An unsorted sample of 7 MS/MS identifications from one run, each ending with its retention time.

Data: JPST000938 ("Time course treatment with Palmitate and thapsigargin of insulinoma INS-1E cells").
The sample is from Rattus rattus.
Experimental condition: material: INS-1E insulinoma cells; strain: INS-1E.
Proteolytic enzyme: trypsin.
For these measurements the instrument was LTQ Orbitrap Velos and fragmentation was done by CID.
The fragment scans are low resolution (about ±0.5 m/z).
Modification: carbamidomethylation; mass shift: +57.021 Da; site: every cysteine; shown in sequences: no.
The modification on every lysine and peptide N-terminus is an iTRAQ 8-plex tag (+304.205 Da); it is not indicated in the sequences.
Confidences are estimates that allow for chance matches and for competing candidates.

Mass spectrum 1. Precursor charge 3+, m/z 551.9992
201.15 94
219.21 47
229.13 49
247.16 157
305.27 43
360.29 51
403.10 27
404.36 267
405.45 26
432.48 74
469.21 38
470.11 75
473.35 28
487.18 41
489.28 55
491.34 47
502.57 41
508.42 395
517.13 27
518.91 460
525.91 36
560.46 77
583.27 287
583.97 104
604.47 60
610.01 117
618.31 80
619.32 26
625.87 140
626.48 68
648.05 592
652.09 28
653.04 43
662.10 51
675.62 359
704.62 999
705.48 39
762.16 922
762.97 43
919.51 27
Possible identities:
1) VSIKEELDI (prob. 99%)
Peak labels:
229.13	y2-H2O+
247.16	y2+
360.29	y3+
404.36	b1+
405.45	b1+ 13C
473.35	b2-H2O+
489.28	y4+
491.34	b2+
518.91	b4++
525.91	y6++
583.27	b5++
604.47	b3+
618.31	y5+
619.32	y5+ 13C
625.87	y8++
648.05	b6++
704.62	b7++
762.16	b8++
RT: 69.4 min

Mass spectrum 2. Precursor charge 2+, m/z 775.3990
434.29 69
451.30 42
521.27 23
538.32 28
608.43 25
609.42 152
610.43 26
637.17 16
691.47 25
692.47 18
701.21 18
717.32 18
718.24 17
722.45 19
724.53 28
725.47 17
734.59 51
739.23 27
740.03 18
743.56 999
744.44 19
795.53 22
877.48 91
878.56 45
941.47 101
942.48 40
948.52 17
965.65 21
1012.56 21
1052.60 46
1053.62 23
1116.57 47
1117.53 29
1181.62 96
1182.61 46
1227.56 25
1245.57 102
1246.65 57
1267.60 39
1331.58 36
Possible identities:
1) ESSM(+15.99)ADASK (prob. 99%)
Peak labels:
451.30	y1+
521.27	b2+
538.32	y2+
608.43	b3+
609.42	y3+
610.43	y3+ 13C
724.53	y4+
725.47	y4+ 13C
795.53	y5+
941.47	b6+
1116.57	y8+
1117.53	y8+ 13C
RT: 10.8 min

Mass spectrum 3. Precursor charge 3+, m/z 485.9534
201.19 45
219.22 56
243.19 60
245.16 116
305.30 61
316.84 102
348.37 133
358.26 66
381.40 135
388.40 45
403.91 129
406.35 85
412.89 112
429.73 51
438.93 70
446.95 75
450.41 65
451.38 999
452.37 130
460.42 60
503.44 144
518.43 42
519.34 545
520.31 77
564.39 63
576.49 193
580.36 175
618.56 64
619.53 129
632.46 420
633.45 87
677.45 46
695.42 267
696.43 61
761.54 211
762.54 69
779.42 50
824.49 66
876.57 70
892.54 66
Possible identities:
1) TILEDEK (prob. 99%)
Peak labels:
316.84	b3++
348.37	y3++
381.40	b4++
403.91	y4-H2O++
406.35	b1+
412.89	y4++
438.93	b5++
451.38	y1+
452.37	y1+ 13C
460.42	y5-H2O++
503.44	b6++
519.34	b2+
520.31	b2+ 13C
580.36	y2+
632.46	b3+
633.45	b3+ 13C
677.45	y3-H2O+
695.42	y3+
696.43	y3+ 13C
761.54	b4+
762.54	b4+ 13C
824.49	y4+
876.57	b5+
RT: 45.3 min

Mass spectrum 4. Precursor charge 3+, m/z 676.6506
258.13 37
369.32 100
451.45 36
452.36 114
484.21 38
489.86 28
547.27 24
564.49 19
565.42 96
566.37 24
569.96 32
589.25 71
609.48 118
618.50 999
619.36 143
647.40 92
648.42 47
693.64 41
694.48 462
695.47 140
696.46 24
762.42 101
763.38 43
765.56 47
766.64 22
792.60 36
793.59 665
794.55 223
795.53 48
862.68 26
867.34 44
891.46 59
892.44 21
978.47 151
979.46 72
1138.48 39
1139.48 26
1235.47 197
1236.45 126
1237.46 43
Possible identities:
1) FIEVPCSEDYDGHR (prob. 99%)
Peak labels:
369.32	y3+
452.36	b1+
484.21	y4+
489.86	y8++
565.42	b2+
566.37	b2+ 13C
609.48	y10-H2O++
618.50	y10++
647.40	y5+
648.42	y5+ 13C
694.48	b3+
695.47	b3+ 13C
762.42	y6+
763.38	y6+ 13C
765.56	a4+
793.59	b4+
794.55	b4+ 13C
862.68	a5+
891.46	y7+
892.44	y7+ 13C
978.47	y8+
979.46	y8+ 13C
1138.48	y9+
1139.48	y9+ 13C
1235.47	y10+
1236.45	y10+ 13C
RT: 58.9 min

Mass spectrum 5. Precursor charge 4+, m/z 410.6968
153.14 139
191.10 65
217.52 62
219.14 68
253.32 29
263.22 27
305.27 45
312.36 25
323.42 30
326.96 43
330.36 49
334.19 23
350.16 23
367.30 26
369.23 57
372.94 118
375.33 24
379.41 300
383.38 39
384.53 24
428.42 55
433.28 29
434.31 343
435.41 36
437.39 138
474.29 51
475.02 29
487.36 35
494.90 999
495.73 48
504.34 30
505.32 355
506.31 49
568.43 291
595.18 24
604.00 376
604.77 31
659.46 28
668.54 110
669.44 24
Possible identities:
1) EAFDEVDM(+15.99)AHR (prob. 99%)
Peak labels:
312.36	y2+
323.42	y5++
372.94	y6++
379.41	y9+++
383.38	y3+
434.31	b1+
435.41	b1+ 13C
437.39	y7++
487.36	b2-H2O+
494.90	y8++
505.32	b2+
506.31	b2+ 13C
568.43	y9++
604.00	y10++
RT: 39.7 min

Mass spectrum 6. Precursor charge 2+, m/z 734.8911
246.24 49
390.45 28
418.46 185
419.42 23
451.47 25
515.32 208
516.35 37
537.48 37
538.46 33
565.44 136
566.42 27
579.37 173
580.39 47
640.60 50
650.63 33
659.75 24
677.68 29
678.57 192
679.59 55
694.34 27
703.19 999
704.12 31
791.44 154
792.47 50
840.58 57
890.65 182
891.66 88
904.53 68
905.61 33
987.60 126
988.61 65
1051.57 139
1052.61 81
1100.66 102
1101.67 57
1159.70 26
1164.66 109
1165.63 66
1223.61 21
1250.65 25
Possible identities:
1) LFLPDGM(+15.99)EAR (prob. 99%)
Peak labels:
246.24	y2+
390.45	a1+
418.46	b1+
419.42	b1+ 13C
537.48	a2+
565.44	b2+
566.42	b2+ 13C
579.37	y5+
580.39	y5+ 13C
650.63	a3+
678.57	b3+
679.59	b3+ 13C
694.34	y6+
791.44	y7+
792.47	y7+ 13C
890.65	b5+
891.66	b5+ 13C
904.53	y8+
905.61	y8+ 13C
1051.57	y9+
1052.61	y9+ 13C
1223.61	b8+
RT: 60.4 min

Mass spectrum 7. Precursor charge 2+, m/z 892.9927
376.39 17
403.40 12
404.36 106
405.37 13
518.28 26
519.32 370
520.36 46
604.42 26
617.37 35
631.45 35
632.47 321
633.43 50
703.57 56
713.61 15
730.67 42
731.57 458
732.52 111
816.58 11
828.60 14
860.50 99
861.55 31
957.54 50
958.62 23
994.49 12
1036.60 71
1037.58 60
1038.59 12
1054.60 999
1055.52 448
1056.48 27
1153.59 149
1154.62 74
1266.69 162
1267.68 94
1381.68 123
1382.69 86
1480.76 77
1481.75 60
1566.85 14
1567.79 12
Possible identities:
1) VDIVPPGGENAGSLR (prob. 99%)
Peak labels:
376.39	a1+
404.36	b1+
405.37	b1+ 13C
519.32	b2+
520.36	b2+ 13C
604.42	a3+
617.37	y6+
632.47	b3+
633.43	b3+ 13C
703.57	a4+
731.57	b4+
732.52	b4+ 13C
828.60	b5+
860.50	y9+
861.55	y9+ 13C
957.54	y10+
958.62	y10+ 13C
1036.60	y11-H2O+
1054.60	y11+
1055.52	y11+ 13C
1153.59	y12+
1154.62	y12+ 13C
1266.69	y13+
1267.68	y13+ 13C
1381.68	y14+
1382.69	y14+ 13C
1480.76	b13-NH3+
1481.75	b13-NH3+ 13C
RT: 57.3 min